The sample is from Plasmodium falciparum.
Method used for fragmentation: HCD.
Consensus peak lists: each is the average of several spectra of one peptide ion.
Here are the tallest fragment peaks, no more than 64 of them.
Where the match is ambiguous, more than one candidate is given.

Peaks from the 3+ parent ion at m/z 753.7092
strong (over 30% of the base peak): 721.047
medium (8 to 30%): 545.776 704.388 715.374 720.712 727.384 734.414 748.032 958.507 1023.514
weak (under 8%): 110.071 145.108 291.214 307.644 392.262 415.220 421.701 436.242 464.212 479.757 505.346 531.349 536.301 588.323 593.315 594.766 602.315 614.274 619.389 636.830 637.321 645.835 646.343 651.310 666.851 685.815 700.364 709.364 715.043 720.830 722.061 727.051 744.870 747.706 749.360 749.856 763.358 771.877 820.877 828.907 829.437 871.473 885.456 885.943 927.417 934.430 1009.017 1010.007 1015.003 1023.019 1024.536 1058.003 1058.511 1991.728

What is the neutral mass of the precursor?
In daltons, 2258.106, from (m/z − 1.00728) × 3.

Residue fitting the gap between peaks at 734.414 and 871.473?
Delta = 137.059; match: histidine (H) (residue mass 137.059).

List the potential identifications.
(itraq4)-NK(itraq4)S(ph)NDFNISHDNITK(itraq4) (99%)

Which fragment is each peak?
- 291.21: y1
- 392.26: y2
- 505.35: y3
- 619.39: y4
- 734.41: y5
- 871.47: y6
- 436.24: y6²⁺
- 958.51: y7
- 479.76: y7²⁺
- 536.30: y8²⁺
- 593.32: y9²⁺
- 666.85: y10²⁺
- 531.35: b2
- 927.42: b5
- 464.21: b5²⁺
- 594.77: b7²⁺
- 651.31: b8²⁺
- 763.36: b10²⁺
- 820.88: b11²⁺
- 934.43: b13²⁺
- 829.44: b5-H3PO4
- 415.22: b5-H3PO4²⁺
- 545.78: b7-H3PO4²⁺
- 602.32: b8-H3PO4²⁺
- 645.84: b9-H3PO4²⁺
- 685.82: b9-H2O²⁺
- 771.88: b11-H3PO4²⁺
- 828.91: b12-H3PO4²⁺
- 721.05: precursor-H3PO4³⁺
- 747.71: precursor-H2O³⁺
- 748.03: precursor-NH3³⁺
- 110.07: imm. H
- 145.11: intact tag
- 646.34: b9-H3PO4²⁺ isotope

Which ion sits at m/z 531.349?
What appears at m/z 531.349 is b2, namely the first 2 residues (NK), charge 1+.